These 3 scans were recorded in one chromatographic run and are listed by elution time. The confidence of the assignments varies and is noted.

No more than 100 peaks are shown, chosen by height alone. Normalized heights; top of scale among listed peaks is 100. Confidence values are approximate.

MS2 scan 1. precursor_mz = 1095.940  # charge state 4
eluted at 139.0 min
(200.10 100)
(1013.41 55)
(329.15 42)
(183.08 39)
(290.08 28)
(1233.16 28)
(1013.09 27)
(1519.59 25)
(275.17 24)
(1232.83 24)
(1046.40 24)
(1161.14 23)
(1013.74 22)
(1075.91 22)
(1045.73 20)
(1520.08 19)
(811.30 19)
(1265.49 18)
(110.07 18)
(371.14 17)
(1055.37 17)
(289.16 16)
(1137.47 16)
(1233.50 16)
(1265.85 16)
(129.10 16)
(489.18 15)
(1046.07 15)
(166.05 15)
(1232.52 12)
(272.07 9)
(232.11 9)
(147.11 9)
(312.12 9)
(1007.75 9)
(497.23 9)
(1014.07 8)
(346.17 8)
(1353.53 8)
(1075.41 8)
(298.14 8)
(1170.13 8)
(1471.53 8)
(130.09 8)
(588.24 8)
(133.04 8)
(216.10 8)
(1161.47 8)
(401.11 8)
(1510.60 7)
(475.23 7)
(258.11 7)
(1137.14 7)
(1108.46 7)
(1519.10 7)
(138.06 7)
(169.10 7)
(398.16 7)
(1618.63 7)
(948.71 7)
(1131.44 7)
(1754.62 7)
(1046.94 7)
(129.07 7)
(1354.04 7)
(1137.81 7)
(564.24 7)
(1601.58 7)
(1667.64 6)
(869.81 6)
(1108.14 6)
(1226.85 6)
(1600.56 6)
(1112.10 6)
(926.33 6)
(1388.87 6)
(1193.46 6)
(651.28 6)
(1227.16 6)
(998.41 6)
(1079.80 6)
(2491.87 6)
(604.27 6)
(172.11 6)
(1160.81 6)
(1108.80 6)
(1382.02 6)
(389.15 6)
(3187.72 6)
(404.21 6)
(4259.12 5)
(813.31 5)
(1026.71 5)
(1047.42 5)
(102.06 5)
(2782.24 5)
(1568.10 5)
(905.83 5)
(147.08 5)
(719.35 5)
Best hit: AQEC(cam)VSQASSPTPPHGYAHQPALMHSES(ph)MEEDC(cam)SC(cam)EGAK (uncertain, 60%); else AQEC(cam)VSQASSPTPPHGYAHQPALMHS(ph)ESMEEDC(cam)SC(cam)EGAK (uncertain, 40%)
Protein match: Serine/threonine-protein kinase SIK3 (SIK3, Q9Y2K2)
Assignments under the best match: 102.06 (immonium E); 110.07 (immonium H); 129.07 (int GA); 129.10 (y1-H2O); 130.09 (y1-NH3); 133.04 (immonium C(cam)); 147.11 (y1); 169.10 (int PA); 172.11 (a2); 183.08 (b2-NH3); 200.10 (b2); 216.10 (int SQ); 258.11 (int QE); 272.07 (int EC(cam)-H2O); 275.17 (y3); 290.08 (int EC(cam)); 312.12 (b3-NH3); 329.15 (b3); 371.14 (int EC(cam)V-H2O); 389.15 (int EC(cam)V); 404.21 (y4); 489.18 (b4); 564.24 (y5); 588.24 (b5); 651.28 (y6); 811.30 (y7); 926.33 (y8); 1045.73 (y27^3); 1046.07 (y27^3 M+1); 1046.40 (y27^3 M+2); 1055.37 (y9); 1075.41 (y19-H3PO4^2); 1193.46 (y32^3); 1353.53 (y24-H3PO4^2); 1354.04 (y24-H3PO4^2 M+1); 1510.60 (y26-H2O^2); 1519.10 (y27-H3PO4^2); 1519.59 (y26^2); 1520.08 (y26^2 M+1); 1568.10 (y27^2); 1600.56 (y14-H3PO4); 1601.58 (y14-H3PO4 M+1); 1618.63 (y28^2)

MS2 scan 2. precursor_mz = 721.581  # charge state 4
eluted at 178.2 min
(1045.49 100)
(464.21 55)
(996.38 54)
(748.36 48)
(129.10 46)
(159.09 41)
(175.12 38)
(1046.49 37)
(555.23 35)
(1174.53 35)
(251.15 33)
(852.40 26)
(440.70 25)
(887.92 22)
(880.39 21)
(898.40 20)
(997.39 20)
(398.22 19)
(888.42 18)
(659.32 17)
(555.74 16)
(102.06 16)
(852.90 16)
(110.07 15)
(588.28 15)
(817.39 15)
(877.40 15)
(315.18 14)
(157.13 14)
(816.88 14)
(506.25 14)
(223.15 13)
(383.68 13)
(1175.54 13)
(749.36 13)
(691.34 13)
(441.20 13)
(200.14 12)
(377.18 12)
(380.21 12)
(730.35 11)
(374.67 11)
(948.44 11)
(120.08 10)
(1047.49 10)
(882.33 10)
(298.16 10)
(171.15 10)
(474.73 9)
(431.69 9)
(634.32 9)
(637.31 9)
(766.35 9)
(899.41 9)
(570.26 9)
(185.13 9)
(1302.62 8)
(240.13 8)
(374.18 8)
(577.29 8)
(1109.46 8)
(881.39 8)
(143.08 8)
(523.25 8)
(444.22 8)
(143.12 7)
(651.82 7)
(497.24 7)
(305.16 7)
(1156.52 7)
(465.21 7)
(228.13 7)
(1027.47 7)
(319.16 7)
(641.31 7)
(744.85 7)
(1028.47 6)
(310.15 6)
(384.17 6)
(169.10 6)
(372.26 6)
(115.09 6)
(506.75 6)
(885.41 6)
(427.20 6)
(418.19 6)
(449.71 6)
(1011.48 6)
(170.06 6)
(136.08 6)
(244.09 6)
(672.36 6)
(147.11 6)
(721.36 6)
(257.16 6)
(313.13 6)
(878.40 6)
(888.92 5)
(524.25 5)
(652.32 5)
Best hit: HLFS(ph)STENLAAGSWKEPAEGGGLSSDR (uncertain, 55%); else HLFSS(ph)TENLAAGSWKEPAEGGGLSSDR (uncertain, 40%)
Protein match: Rab11 family-interacting protein 1 (RAB11FIP1, Q6WKZ4)
Assignments under the best match: 102.06 (immonium E); 110.07 (immonium H); 115.09 (int AA-CO); 120.08 (immonium F); 143.08 (int AA); 157.13 (int LA-CO); 159.09 (immonium W); 169.10 (int PA); 175.12 (y1); 185.13 (int LA); 200.14 (int NL-CO); 223.15 (a2); 228.13 (int NL); 244.09 (int EN); 251.15 (b2); 315.18 (int WK); 377.18 (y3); 380.21 (b3-H2O); 398.22 (b3); 444.22 (int WKE); 449.71 (b8-H3PO4^2); 464.21 (y4); 465.21 (y4 M+1); 506.25 (b9-H3PO4^2); 506.75 (b9-H3PO4^2 M+1); 523.25 (y11^2); 555.23 (b9^2); 555.74 (b9^2 M+1); 577.29 (y5); 634.32 (y6); 651.82 (y13^2); 652.32 (y13^2 M+1); 691.34 (y7); 730.35 (y8-H2O); 744.85 (y14^2); 748.36 (y8); 749.36 (y8 M+1); 816.88 (y16^2); 852.40 (y17^2); 852.90 (y17^2 M+1); 877.40 (y9); 878.40 (y9 M+1); 882.33 (b7); 887.92 (y18^2); 888.42 (y18^2 M+1); 888.92 (y18^2 M+2); 898.40 (b8-H3PO4); 899.41 (b8-H3PO4 M+1); 948.44 (y10); 996.38 (b8); 997.39 (b8 M+1); 1011.48 (b9-H3PO4); 1027.47 (y11-H2O); 1028.47 (y11-H2O M+1); 1045.49 (y11); 1046.49 (y11 M+1); 1047.49 (y11 M+2); 1109.46 (b9); 1156.52 (y12-H2O); 1174.53 (y12); 1175.54 (y12 M+1); 1302.62 (y13)

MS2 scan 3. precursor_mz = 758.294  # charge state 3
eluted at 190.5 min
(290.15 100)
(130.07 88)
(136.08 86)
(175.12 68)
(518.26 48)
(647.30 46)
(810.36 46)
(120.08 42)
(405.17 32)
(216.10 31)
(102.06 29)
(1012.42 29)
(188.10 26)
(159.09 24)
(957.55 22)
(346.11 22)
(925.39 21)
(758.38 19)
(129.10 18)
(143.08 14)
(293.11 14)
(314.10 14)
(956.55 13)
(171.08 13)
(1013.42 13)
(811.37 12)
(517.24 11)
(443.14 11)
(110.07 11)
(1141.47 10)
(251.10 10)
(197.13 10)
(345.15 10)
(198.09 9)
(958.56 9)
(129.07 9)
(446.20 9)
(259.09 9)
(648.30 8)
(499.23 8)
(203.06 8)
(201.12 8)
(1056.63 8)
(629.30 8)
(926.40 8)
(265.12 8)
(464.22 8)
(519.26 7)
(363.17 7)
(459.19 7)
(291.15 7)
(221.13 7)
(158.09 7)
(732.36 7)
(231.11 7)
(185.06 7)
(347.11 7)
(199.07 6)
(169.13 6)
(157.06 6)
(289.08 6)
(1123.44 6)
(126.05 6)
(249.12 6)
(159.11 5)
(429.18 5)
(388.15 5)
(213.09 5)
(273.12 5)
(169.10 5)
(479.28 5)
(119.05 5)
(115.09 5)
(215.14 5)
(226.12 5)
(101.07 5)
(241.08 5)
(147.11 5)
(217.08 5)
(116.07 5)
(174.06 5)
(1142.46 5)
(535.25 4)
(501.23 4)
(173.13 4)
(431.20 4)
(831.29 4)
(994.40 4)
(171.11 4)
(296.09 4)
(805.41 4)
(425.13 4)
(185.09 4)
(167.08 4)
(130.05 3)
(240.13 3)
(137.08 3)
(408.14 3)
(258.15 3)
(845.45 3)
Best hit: NTFTAWS(ph)DEESDYEIDDR (secure, 98%)
Modified residues: phosphorylation on S7
Protein match: La-related protein 1 (LARP1, Q6PKG0)
Assignments: 102.06 (immonium E); 120.08 (immonium F); 136.08 (immonium Y); 137.08 (immonium Y M+1); 158.09 (y1-NH3); 159.09 (immonium W); 175.12 (y1); 185.06 (int SD-H2O); 188.10 (a2); 198.09 (b2-H2O); 199.07 (b2-NH3); 203.06 (int SD); 216.10 (b2); 217.08 (int ES); 221.13 (int TF-CO); 231.11 (int TF-H2O); 241.08 (int EE-H2O); 249.12 (int TF); 259.09 (int EE); 265.12 (int YE-CO); 273.12 (y2-NH3); 290.15 (y2); 291.15 (y2 M+1); 293.11 (int YE); 345.15 (b3-H2O); 363.17 (b3); 388.15 (y3-NH3); 405.17 (y3); 408.14 (int DYE); 446.20 (b4-H2O); 464.22 (b4); 501.23 (y4-NH3); 517.24 (b5-H2O); 518.26 (y4); 519.26 (y4 M+1); 535.25 (b5); 647.30 (y5); 648.30 (y5 M+1); 810.36 (y6); 811.37 (y6 M+1); 925.39 (y7); 926.40 (y7 M+1); 994.40 (y8-H2O); 1012.42 (y8); 1013.42 (y8 M+1); 1123.44 (y9-H2O); 1141.47 (y9); 1142.46 (y9 M+1)

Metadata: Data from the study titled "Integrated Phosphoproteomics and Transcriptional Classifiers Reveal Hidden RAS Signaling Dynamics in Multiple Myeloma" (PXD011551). Sampled organism(s): Homo sapiens. Experimental condition: health: multiple myeloma; strain: AMO-1; extract: phosphopeptide enrichment (Fe3+-IMAC). Protease for the digest: trypsin. Instrument: Q Exactive Plus; fragmentation: HCD.